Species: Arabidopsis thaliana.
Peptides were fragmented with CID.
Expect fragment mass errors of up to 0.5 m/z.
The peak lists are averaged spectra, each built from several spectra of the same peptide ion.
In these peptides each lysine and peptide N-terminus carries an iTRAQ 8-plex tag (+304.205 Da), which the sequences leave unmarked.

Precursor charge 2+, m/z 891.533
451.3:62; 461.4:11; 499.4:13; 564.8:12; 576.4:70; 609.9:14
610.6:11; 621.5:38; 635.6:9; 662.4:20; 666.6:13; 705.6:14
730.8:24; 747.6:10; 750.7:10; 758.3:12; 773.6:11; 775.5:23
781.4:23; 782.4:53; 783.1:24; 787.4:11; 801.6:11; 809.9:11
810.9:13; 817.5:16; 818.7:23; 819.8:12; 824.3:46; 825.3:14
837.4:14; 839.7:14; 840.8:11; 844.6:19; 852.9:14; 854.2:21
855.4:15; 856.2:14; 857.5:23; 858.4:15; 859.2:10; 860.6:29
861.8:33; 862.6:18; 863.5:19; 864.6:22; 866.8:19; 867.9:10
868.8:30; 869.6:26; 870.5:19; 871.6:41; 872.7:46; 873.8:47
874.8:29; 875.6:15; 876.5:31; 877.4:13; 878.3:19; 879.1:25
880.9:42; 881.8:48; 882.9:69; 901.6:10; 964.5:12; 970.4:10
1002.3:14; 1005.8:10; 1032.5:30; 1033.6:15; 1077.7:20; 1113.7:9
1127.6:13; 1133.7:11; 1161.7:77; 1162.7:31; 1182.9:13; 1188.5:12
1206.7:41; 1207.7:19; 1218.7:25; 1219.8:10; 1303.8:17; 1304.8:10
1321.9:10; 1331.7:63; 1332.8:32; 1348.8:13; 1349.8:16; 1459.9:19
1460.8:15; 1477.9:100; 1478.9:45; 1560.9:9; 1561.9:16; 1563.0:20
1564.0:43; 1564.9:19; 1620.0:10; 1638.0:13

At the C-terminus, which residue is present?
K = lysine.

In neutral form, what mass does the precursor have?
Applying (m/z − 1.00728) × 2 yields 1781.051 Da.

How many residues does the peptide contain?
It has 10 residues.

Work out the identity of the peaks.
451.3,y1
461.4,b1
576.4,b2
621.5,y3
863.5,y5
882.9,parent-H2O(2+)
901.6,b5-H2O
964.5,y6
1032.5,b6
1033.6,b6 iso1
1077.7,y7
1161.7,b7
1162.7,b7 iso1
1206.7,y8
1207.7,y8 iso1
1218.7,b8
1219.8,b8 iso1
1303.8,y9-H2O or a9
1331.7,b9
1332.8,b9 iso1

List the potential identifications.
RDELTLEGIK (99%)

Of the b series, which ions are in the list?
b1, b2, b6, b7, b8 and b9.

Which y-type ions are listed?
y1, y3, y5, y6, y7 and y8.

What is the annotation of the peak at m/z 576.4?
Ion b2 is the peak at m/z 576.4: the first 2 residues (RD), charge 1+.

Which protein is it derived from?
Eukaryotic initiation factor 4A-III homolog (EIF4A3, Q94A52), residues 240 to 249 (not unique: other genes encoding it, 3).